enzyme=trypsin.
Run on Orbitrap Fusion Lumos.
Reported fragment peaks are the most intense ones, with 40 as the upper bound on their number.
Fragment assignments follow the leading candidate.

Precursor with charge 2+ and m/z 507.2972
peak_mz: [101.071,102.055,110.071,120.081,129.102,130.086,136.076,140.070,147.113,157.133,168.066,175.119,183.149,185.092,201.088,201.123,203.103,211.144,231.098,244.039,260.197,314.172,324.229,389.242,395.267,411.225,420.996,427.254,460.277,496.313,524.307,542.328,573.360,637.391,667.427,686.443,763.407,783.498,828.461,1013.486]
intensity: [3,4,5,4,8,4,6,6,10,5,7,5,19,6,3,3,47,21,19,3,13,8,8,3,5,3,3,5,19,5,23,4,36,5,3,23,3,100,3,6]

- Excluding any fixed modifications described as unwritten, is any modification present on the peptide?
  Modifications to report: none.

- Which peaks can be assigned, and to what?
  immonium E 102.055; y1-H2O+ 129.102; y1-NH3+ 130.086; y1+ 147.113; PL-CO internal 183.149; AE internal 201.088; a2+ 203.103; PL internal 211.144; b2+ 231.098; y2+ 260.197; IAE internal 314.172; PLI internal 324.229; y3+ 389.242; PLIA internal 395.267; LIAE internal 427.254; y4+ 460.277; PLIAE internal 524.307; y5+ 573.360; PLIAEI internal 637.391; y6+ 686.443; y7+ 783.498

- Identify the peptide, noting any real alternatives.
  TEPLIAEIK, probability 0.99